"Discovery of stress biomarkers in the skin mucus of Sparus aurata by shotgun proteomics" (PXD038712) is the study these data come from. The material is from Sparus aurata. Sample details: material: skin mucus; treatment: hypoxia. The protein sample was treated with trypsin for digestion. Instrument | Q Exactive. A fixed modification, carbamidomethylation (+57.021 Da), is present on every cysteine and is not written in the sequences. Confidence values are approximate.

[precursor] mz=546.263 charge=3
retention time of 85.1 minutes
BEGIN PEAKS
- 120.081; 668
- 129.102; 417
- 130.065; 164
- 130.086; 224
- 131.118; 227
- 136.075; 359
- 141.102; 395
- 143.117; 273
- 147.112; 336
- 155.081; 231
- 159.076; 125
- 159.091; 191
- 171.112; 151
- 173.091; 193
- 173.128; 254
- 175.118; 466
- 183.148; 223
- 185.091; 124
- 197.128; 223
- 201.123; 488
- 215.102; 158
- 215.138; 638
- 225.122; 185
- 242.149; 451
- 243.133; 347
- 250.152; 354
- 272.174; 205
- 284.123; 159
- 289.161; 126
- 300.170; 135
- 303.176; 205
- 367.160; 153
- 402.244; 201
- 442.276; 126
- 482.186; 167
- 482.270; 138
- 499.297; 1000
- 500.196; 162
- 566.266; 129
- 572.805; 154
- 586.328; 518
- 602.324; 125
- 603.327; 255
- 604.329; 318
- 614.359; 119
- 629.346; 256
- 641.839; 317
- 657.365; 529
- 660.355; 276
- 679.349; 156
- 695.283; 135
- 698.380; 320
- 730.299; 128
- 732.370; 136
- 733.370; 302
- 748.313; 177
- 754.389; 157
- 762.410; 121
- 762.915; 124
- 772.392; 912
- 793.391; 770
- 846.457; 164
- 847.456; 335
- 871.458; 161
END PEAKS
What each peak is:
175.118 → y1
289.161 → y2
402.244 → y3
499.297 → y4
250.152 → y4 2+
586.328 → y5
657.365 → y6
772.392 → y7
871.458 → y8
482.270 → y4-NH3
284.123 → b3-H2O
500.196 → b5-H2O
748.313 → b7-H2O
173.091 → a2
120.081 → imm. F
Suggested sequence: EATTDFTVDASPLNR
Confidence in the match: near certain
PTMs: none
Elemental formula: C69H109N19O27
Intensity explained: 32%
Cleavages seen: 8 of 14
Protein match: Filamin B (FLNB, A0A671XTP3)
Organism: Sparus aurata
Measured neutral mass: 1635.767 Da